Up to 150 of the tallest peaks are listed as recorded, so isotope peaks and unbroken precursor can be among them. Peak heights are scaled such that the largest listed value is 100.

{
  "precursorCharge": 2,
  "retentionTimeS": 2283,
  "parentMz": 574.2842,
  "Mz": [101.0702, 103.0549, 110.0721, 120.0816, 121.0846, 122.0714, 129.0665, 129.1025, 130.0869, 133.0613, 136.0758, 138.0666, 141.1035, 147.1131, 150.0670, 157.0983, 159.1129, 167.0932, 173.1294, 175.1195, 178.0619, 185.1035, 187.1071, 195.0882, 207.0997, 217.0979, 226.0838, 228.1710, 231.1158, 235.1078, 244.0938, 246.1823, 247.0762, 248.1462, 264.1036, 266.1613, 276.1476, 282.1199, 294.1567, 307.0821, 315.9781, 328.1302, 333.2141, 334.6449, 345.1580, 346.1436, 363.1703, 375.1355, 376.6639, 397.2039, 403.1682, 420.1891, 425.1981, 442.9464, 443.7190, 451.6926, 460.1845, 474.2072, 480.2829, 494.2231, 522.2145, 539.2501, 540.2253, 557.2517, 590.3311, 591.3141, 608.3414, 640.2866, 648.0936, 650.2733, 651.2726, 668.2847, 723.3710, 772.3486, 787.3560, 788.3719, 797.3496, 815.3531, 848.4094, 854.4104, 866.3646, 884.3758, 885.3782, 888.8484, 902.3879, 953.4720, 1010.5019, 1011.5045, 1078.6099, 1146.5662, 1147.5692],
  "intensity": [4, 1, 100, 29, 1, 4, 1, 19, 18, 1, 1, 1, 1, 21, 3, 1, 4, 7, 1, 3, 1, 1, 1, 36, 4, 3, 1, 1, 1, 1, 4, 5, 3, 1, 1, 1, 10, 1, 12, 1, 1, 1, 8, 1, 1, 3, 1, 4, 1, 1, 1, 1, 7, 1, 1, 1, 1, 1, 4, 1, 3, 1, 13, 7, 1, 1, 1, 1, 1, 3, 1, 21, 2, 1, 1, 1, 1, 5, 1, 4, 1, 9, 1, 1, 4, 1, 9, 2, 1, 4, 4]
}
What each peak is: 147.1131 is y1 +K, 246.1823 is y2 +V, 333.2141 is y3 +S, 480.2829 is y4 +F, 608.3414 is y5 +Q, 723.3710 is y6 +D, 854.4104 is y7 +M, 953.4720 is y8 +V, 1010.5019 is y9 +G, 195.0882 is b2 +HG, 294.1567 is b3 +V, 425.1981 is b4 +M, 540.2253 is b5 +D, 668.2847 is b6 +Q, 334.6449 is b6^2, 815.3531 is b7 +F, 902.3879 is b8 +S, 451.6926 is b8^2, 129.1025 is y1-H2O, 130.0869 is y1-NH3, 228.1710 is y2-H2O, 590.3311 is y5-H2O, 591.3141 is y5-NH3, 276.1476 is b3-H2O, 522.2145 is b5-H2O, 650.2733 is b6-H2O, 797.3496 is b7-H2O, 884.3758 is b8-H2O, 167.0932 is a2, 266.1613 is a3, 397.2039 is a4, 640.2866 is a6, 787.3560 is a7, 157.0983 is internal GV, 159.1129 is internal SV-CO, 187.1071 is internal SV, 217.0979 is internal FS-H2O, 231.1158 is internal VM, 235.1078 is internal FS, 244.0938 is internal DQ, 247.0762 is internal MD, 345.1580 is internal QFS-H2O, 346.1436 is internal VMD, 363.1703 is internal QFS, 375.1355 is internal MDQ, 403.1682 is internal GVMD, 101.0702 is Imm-Q, 110.0721 is Imm-H, 120.0816 is Imm-F, 121.0846 is Imm-F isotope, 651.2726 is b6-H2O isotope, 885.3782 is b8-H2O isotope, 1011.5045 is y9 isotope
What it could be: {"HGVMDQFSVK": 0.99}
Formula: C50H78N14O15S | Calculated mass: 1146.5492 Da | Error: +4.1 ppm | Explained intensity: 88% | Bonds covered: 9 of 9 | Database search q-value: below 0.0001 | Protein: Pyruvate:ferredoxin (Flavodoxin) oxidoreductase (nifJ, A0AAE6IUL6) | Residues whose order the peaks leave open: none

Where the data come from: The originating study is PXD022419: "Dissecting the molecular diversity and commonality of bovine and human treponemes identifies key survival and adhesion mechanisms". Conditions of this sample: material: cell pellet. Proteins were cut into peptides with trypsin. The peptides were measured on Q Exactive.